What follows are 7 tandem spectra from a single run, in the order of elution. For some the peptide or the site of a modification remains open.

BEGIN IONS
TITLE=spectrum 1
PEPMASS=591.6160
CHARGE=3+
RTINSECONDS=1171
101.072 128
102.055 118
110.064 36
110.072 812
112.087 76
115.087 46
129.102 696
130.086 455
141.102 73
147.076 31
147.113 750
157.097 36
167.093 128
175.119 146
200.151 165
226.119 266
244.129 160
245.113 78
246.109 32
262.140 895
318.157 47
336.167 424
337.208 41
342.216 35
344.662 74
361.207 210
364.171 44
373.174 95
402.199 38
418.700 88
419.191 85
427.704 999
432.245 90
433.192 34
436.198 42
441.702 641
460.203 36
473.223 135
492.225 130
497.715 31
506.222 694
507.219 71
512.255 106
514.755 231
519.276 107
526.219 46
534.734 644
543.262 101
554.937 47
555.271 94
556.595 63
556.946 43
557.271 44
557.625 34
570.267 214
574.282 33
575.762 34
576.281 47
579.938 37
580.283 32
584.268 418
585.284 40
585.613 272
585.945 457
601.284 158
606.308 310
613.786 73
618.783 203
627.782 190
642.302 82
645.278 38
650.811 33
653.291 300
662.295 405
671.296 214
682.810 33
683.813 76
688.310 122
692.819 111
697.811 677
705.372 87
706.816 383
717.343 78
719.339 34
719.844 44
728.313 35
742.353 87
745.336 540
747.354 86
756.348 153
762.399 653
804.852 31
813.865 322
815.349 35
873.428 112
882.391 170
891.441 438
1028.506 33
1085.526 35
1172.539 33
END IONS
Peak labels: no assignments
Best candidate: none found

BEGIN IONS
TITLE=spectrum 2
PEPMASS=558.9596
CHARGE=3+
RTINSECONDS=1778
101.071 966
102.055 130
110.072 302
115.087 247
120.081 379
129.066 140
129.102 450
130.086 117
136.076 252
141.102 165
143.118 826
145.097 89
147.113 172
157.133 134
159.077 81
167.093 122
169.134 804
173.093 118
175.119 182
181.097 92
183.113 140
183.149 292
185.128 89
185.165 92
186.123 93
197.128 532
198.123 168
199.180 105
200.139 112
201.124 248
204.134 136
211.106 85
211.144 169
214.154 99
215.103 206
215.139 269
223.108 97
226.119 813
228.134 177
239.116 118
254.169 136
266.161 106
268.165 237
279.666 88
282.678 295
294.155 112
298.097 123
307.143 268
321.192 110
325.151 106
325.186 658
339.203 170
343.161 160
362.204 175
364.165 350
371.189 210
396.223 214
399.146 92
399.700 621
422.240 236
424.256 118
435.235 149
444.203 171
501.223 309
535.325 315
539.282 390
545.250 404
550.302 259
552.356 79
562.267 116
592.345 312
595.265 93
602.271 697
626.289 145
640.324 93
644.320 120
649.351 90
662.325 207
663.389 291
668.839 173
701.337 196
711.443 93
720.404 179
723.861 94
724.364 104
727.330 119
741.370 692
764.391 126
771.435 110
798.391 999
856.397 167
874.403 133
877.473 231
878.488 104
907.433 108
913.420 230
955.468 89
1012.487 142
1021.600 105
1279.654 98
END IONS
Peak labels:
m/z 147.11: y1
m/z 307.14: y2
m/z 501.22: y3
m/z 602.27: y4
m/z 701.34: y5
m/z 798.39: y6
m/z 399.70: y6++
m/z 913.42: y7
m/z 1012.49: y8
m/z 668.84: y11++
m/z 211.14: b2
m/z 339.20: b3
m/z 535.33: b5
m/z 877.47: b8
m/z 129.10: y1-H2O
m/z 130.09: y1-NH3
m/z 562.27: y9-NH3++
m/z 723.86: y12-H2O++
m/z 321.19: b3-H2O
m/z 183.15: a2
m/z 325.19: QPV internal
m/z 343.16: QVD internal
m/z 422.24: PQPV internal
m/z 424.26: PVQV internal
m/z 539.28: PVQVD internal
m/z 550.30: PQPVQ internal
m/z 101.07: imm. Q
m/z 110.07: imm. H
m/z 724.36: y12-H2O++ iso1
Best candidate: LPQPVQVDPVTH(cam)C(cam)K (possible); or (cam)-LPQPVQVDPVTHC(cam)K (unlikely); or LPQPVQVD(cam)PVTHC(cam)K (unlikely)
The peaks do not settle the modification site.

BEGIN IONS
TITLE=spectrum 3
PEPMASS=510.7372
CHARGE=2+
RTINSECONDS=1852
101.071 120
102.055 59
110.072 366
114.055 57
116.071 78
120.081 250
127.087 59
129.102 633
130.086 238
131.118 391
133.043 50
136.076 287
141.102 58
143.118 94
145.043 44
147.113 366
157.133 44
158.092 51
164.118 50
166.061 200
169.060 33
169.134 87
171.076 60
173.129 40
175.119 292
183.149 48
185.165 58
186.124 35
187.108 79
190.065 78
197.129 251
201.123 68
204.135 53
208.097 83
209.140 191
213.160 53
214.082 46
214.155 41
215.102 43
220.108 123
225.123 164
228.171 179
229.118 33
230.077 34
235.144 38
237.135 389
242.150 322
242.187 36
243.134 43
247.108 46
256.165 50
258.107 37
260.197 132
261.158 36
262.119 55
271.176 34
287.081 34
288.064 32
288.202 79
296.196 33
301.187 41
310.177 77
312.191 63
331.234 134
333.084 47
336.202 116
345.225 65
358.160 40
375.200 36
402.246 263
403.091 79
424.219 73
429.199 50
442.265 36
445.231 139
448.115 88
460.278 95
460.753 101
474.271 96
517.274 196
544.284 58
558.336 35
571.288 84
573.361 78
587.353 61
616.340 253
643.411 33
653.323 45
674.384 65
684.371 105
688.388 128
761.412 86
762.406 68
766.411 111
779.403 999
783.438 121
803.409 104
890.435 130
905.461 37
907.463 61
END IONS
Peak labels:
m/z 147.11: y1
m/z 260.20: y2
m/z 331.23: y3
m/z 460.28: y4
m/z 573.36: y5
m/z 688.39: y6
m/z 803.41: y7
m/z 333.08: b2
m/z 448.12: b3
m/z 129.10: y1-H2O
m/z 130.09: y1-NH3
m/z 242.19: y2-H2O
m/z 442.27: y4-H2O
m/z 190.07: a1
m/z 102.06: imm. E
m/z 133.04: imm. C(cam)
Best candidate: (cam)-C(cam)DDLEALK (possible)

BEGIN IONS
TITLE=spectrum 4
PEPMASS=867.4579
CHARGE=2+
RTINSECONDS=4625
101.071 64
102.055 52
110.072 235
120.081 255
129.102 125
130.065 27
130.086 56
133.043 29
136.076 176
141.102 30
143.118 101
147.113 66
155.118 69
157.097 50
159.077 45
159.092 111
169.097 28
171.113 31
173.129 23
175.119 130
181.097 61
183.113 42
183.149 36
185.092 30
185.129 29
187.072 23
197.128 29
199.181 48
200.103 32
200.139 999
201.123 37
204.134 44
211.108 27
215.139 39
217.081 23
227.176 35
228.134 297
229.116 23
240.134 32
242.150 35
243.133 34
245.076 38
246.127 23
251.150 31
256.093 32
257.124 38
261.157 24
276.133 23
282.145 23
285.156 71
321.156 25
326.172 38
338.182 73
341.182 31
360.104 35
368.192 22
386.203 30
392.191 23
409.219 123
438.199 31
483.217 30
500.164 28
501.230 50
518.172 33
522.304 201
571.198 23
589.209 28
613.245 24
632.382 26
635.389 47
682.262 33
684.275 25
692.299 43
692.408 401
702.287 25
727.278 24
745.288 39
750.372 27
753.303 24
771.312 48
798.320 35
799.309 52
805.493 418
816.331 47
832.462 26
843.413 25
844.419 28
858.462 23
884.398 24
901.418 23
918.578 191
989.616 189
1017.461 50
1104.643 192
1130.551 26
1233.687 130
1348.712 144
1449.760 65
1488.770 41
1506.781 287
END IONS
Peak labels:
m/z 175.12: y1
m/z 338.18: y2
m/z 409.22: y3
m/z 522.30: y4
m/z 635.39: y5
m/z 692.41: y6
m/z 805.49: y7
m/z 918.58: y8
m/z 989.62: y9
m/z 1104.64: y10
m/z 1233.69: y11
m/z 1348.71: y12
m/z 1449.76: y13
m/z 1506.78: y14
m/z 228.13: b2
m/z 285.16: b3
m/z 386.20: b4
m/z 501.23: b5
m/z 816.33: b8
m/z 321.16: y2-NH3
m/z 392.19: y3-NH3
m/z 1488.77: y14-H2O
m/z 368.19: b4-H2O
m/z 483.22: b5-H2O
m/z 798.32: b8-H2O
m/z 200.14: a2
m/z 143.12: LG-CO internal
m/z 159.08: GT internal
m/z 171.11: LG internal
m/z 185.13: AI internal
m/z 187.07: DA internal
m/z 199.18: II-CO internal
m/z 217.08: TD internal
m/z 227.18: II internal
m/z 245.08: DE internal
m/z 360.10: DED internal
m/z 102.06: imm. E
m/z 136.08: imm. Y
Best candidate: (cam)-GLGTDEDAIIGILAYR (possible)

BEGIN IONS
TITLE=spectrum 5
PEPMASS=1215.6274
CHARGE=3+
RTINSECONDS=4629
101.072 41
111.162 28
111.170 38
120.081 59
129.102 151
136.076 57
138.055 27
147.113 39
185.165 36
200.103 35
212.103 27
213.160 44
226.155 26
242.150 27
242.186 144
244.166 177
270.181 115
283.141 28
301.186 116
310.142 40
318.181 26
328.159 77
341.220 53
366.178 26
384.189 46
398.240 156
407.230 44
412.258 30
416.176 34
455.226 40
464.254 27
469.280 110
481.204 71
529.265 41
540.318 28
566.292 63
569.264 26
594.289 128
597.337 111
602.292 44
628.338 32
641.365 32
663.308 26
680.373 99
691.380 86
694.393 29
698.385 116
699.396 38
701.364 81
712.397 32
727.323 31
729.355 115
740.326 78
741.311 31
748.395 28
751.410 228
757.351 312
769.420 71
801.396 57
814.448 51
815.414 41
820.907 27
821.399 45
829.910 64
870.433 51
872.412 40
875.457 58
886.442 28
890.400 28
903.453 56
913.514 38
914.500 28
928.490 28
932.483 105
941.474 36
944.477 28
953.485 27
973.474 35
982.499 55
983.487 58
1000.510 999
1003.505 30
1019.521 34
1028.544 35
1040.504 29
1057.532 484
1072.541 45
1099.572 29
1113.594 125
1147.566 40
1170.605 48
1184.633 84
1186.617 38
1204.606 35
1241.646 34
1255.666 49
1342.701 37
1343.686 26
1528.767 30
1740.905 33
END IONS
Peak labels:
m/z 147.11: y1
m/z 244.17: y2
m/z 407.23: y3
m/z 691.38: y6
m/z 903.45: y8
m/z 1000.51: y9
m/z 1113.59: y10
m/z 1184.63: y11
m/z 1255.67: y12
m/z 628.34: y12++
m/z 1342.70: y13
m/z 1528.77: y15
m/z 1740.91: y17
m/z 270.18: b2
m/z 398.24: b3
m/z 469.28: b4
m/z 597.34: b5
m/z 698.39: b6
m/z 769.42: b7
m/z 932.48: b8
m/z 1019.52: b9
m/z 1204.61: b11
m/z 226.16: y2-H2O
m/z 982.50: y9-H2O
m/z 983.49: y9-NH3
m/z 680.37: b6-H2O
m/z 751.41: b7-H2O
m/z 1072.54: b10-H2O
m/z 129.10: a1
m/z 242.19: a2
m/z 185.17: VL-CO internal
m/z 200.10: QA internal
m/z 212.10: NP internal
m/z 213.16: VL internal
m/z 242.15: IQ internal
m/z 283.14: ANP internal
m/z 310.14: PPD internal
m/z 318.18: AFV internal
m/z 328.16: QAQ internal
m/z 384.19: PASQ internal
m/z 455.23: PASQA internal
m/z 481.20: PPDGN internal
m/z 594.29: PPDGNL internal
m/z 602.29: PASQAF internal
m/z 101.07: imm. Q
m/z 120.08: imm. F
m/z 136.08: imm. Y
Best candidate: (cam)-VIQAQTAYSANPASQAFVLVDASAALPPDGNLYPK (likely)

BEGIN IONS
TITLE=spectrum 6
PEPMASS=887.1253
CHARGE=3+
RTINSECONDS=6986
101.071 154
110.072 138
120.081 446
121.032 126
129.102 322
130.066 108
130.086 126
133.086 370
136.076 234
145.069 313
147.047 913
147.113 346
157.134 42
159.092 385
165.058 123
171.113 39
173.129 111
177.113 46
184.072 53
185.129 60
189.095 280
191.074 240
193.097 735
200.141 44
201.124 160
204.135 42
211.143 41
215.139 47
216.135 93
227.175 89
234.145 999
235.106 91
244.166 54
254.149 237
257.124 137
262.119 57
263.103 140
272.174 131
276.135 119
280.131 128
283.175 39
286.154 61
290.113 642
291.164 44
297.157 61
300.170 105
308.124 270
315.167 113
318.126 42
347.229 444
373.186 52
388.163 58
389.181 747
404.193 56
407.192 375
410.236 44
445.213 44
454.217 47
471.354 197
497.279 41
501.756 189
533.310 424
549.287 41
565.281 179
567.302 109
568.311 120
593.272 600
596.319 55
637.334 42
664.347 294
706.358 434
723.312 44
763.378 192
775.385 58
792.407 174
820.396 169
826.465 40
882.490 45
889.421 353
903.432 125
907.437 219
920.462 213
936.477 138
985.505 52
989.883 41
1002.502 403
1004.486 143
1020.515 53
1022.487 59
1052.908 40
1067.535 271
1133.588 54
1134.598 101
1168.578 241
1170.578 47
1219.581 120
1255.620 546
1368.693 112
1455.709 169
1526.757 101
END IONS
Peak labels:
m/z 147.11: y1
m/z 234.15: y2
m/z 347.23: y3
m/z 533.31: y4
m/z 664.35: y5
m/z 792.41: y6
m/z 920.46: y7
m/z 1067.54: y8
m/z 1168.58: y9
m/z 1255.62: y10
m/z 1368.69: y11
m/z 1455.71: y12
m/z 1526.76: y13
m/z 308.12: b2
m/z 407.19: b3
m/z 593.27: b4
m/z 706.36: b5
m/z 763.38: b6
m/z 820.40: b7
m/z 907.44: b8
m/z 1020.52: b9
m/z 1133.59: b10
m/z 129.10: y1-H2O
m/z 130.09: y1-NH3
m/z 216.14: y2-H2O
m/z 775.39: y6-NH3
m/z 903.43: y7-NH3
m/z 290.11: b2-H2O
m/z 389.18: b3-H2O
m/z 889.42: b8-H2O
m/z 1002.50: b9-H2O
m/z 193.10: a1
m/z 280.13: a2
m/z 565.28: a4
m/z 157.13: LA-CO internal
m/z 171.11: IG internal
m/z 173.13: SI-CO internal
m/z 185.13: LA internal
m/z 201.12: SI internal
m/z 227.18: IL internal
m/z 257.12: QQ internal
m/z 272.17: WI-CO internal
m/z 276.14: FQ internal
m/z 286.15: VW internal
m/z 300.17: WI internal
m/z 315.17: IGGS internal
m/z 318.13: MW internal
m/z 373.19: SVW internal
m/z 388.16: QQM internal
m/z 404.19: FQQ internal
m/z 101.07: imm. Q
m/z 120.08: imm. F
m/z 136.08: imm. Y
m/z 159.09: imm. W
Best candidate: (cam)-YSVWIGGSILASLSTFQQMWISK (likely)

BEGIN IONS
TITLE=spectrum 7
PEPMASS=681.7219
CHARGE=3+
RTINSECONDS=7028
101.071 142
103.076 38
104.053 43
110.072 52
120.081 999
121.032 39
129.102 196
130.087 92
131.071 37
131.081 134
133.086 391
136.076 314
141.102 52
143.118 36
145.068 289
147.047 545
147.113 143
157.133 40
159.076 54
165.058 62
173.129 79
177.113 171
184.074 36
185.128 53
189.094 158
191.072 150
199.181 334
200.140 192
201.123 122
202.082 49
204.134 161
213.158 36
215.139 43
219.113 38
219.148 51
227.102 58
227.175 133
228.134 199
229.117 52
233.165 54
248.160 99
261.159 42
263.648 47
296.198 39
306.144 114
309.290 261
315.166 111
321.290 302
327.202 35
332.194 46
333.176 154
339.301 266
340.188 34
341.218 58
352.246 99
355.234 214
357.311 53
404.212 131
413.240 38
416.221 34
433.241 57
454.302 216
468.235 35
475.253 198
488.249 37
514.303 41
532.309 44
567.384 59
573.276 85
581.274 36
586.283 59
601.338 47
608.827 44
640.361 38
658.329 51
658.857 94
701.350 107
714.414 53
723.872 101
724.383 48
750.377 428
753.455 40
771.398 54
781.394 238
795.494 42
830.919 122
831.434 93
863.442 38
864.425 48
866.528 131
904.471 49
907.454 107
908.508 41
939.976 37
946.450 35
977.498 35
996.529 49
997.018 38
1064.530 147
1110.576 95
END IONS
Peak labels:
m/z 147.11: y1
m/z 333.18: y2
m/z 404.21: y3
m/z 475.25: y4
m/z 750.38: y6
m/z 977.50: y8
m/z 1064.53: y9
m/z 227.18: b2
m/z 355.23: b3
m/z 454.30: b4
m/z 567.38: b5
m/z 795.49: b7
m/z 866.53: b8
m/z 129.10: y1-H2O
m/z 130.09: y1-NH3
m/z 315.17: y2-H2O
m/z 586.28: y5-NH3
m/z 199.18: a2
m/z 341.22: IQV internal
m/z 413.24: ILDA internal
m/z 101.07: imm. Q
m/z 120.08: imm. F
Best candidate: IIQVILDAISNIFQAAE(cam)K (likely)

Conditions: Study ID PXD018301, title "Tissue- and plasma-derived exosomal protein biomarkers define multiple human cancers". Species listed for the study: Homo sapiens and Mus musculus. Experimental condition: strain: 4T1 (breast cancer cell line); material: exosomes from cell culture supernatant; extract: sequential ultracentrifugation, tryptic digest. Enzyme used for proteolysis: trypsin. For these spectra the fragmentation method was HCD.